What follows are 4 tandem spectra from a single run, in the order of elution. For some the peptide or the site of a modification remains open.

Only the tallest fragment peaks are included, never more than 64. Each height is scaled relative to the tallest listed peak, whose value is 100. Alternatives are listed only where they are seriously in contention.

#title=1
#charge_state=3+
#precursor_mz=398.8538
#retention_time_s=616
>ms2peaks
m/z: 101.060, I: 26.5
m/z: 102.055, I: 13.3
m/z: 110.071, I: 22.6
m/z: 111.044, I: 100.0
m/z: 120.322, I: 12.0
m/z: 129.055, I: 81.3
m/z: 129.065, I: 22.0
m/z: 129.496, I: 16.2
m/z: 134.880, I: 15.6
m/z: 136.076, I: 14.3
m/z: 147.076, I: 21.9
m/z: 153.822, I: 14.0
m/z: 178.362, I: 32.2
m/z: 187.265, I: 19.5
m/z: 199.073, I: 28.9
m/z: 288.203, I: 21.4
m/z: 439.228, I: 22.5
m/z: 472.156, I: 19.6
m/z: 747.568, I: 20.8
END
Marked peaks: no ion series assigned
Shortlist: unidentified
Measured neutral mass: 1193.540 Da

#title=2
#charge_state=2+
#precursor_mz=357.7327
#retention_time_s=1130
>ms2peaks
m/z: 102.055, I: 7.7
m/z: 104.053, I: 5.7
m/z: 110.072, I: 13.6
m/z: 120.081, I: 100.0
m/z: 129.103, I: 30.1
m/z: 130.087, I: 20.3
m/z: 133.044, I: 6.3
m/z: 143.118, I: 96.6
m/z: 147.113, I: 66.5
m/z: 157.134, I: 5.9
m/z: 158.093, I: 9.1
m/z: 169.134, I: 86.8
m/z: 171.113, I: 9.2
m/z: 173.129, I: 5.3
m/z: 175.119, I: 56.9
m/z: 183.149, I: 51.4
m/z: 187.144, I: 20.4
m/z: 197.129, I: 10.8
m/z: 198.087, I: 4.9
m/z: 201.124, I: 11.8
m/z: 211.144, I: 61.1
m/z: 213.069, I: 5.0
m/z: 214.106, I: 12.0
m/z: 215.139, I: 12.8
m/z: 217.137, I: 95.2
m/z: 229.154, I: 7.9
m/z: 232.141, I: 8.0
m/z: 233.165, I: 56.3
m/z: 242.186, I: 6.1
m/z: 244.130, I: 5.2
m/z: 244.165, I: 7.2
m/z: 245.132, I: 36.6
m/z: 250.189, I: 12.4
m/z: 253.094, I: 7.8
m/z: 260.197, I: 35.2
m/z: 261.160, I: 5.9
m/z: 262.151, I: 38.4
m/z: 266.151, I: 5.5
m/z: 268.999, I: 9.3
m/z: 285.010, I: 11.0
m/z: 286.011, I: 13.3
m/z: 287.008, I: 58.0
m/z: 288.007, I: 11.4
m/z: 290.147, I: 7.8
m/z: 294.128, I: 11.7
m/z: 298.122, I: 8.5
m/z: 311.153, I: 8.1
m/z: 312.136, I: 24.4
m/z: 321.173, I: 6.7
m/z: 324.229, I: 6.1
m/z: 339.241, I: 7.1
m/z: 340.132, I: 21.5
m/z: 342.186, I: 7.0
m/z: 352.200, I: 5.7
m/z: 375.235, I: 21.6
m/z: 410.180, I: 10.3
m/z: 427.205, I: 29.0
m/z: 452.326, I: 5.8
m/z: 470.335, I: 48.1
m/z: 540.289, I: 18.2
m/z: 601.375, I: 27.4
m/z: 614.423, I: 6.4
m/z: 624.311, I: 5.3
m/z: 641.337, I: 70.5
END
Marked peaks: no ion series assigned
Shortlist: unassigned
Measured neutral mass: 713.451 Da

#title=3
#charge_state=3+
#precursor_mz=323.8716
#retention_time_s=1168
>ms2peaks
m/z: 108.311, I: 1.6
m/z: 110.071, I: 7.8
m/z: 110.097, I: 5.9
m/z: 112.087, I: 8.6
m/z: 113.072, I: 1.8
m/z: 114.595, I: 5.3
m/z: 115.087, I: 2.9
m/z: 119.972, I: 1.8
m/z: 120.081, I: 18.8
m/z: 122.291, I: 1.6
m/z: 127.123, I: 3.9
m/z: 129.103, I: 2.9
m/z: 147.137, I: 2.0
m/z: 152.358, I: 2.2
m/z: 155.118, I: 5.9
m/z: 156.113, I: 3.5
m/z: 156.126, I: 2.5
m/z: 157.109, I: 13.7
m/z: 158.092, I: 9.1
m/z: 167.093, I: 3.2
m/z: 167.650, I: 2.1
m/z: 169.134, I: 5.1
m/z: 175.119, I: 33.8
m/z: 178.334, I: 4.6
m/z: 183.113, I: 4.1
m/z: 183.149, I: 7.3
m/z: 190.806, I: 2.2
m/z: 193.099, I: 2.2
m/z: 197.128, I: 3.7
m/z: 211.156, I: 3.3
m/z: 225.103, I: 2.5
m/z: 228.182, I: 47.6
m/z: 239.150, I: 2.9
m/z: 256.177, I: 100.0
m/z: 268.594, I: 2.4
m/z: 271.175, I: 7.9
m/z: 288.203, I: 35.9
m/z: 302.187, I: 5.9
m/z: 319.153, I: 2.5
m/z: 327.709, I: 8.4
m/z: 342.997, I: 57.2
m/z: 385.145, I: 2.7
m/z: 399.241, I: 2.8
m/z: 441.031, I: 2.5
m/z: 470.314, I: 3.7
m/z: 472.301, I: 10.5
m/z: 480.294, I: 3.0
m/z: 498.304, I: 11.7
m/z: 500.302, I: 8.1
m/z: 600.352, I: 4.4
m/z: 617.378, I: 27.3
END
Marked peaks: no ion series assigned
Shortlist: unknown
Measured neutral mass: 968.593 Da

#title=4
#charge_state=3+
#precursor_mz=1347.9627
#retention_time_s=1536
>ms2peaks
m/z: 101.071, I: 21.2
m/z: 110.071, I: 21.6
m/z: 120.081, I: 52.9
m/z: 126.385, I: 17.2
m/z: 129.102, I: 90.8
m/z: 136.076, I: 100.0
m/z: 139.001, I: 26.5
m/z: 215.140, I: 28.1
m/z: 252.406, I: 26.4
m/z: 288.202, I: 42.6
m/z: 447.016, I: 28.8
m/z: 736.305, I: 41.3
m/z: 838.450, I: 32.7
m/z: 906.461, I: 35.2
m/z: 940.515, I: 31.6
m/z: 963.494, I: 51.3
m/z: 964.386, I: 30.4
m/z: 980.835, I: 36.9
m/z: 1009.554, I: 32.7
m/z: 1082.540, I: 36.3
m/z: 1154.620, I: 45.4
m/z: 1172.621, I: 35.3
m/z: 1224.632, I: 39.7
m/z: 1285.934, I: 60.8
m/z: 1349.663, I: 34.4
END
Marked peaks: no ion series assigned
Shortlist: no reliable match
Measured neutral mass: 4040.866 Da

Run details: The sample material stems from Mus musculus. Sample conditions: strain: mouse embryonic stem cells; material: cells; extract: IgG pull-down (TAP tag). The digestion used trypsin. MS/MS acquired on Q Exactive.